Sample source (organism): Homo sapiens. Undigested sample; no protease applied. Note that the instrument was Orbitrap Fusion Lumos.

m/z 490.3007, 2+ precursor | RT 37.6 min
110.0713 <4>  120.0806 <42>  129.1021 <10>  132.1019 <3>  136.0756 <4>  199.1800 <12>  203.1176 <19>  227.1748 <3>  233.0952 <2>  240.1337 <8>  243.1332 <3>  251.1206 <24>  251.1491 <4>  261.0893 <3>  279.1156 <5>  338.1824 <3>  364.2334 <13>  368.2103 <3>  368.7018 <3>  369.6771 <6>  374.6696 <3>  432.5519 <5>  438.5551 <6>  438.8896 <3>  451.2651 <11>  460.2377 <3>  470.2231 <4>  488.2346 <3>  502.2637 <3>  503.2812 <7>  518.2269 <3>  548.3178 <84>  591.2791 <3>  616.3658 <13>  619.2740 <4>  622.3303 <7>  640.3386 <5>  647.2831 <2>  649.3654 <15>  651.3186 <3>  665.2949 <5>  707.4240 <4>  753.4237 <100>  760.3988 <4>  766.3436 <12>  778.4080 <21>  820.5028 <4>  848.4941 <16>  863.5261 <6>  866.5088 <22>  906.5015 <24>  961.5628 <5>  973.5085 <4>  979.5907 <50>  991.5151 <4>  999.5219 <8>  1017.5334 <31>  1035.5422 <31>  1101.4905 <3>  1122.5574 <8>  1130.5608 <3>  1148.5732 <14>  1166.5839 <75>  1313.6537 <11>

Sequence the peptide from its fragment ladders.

Precursor m/z = 490.3007, charge = 2+, neutral mass = 978.587 Da.

y ions: C-terminus first, starting mass water plus a proton (19.018):
y1 132.1019: +113.0841 = L/I
y 503.2812: +371.1793 = an unassigned stretch
y 616.3658: +113.0846 = L/I
y 753.4237: +137.0579 = H
y 866.5088: +113.0851 = L/I
Last y -> MH+ (whole peptide): 113.09 = L/I

b series, read from the N-terminus, starting from a proton (1.007):
b2 227.1748: +226.1675 = a gap consistent with L/I + L/I
b3 364.2334: +137.0586 = H
b 848.4941: +484.2607 = an unassigned stretch
The whole peptide (MH+ - H2O) lies 113.09 above the last b ion, matching L/I

Together the steps give LLHL{371.1793}L, with each open stretch written as its mass. Each L may be isoleucine.

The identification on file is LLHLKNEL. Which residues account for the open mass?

371.1793 Da is KNE, whose residues add up to 371.180.
Total: 978.586 Da calculated, 978.587 Da from the precursor.

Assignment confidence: very likely
Next best: LILHSGNIL, long shot
Explained peaks, assuming the first:
imm H	110.0713
y1	132.1019
a2	199.1800
b2	227.1748
y2-H2O	243.1332
b3	364.2334
y6-H2O²⁺	368.2103
y6-NH3²⁺	368.7018
y4	503.2812
y5	616.3658
y6	753.4237
a7	820.5028
b7	848.4941
y7	866.5088
precursor	979.5907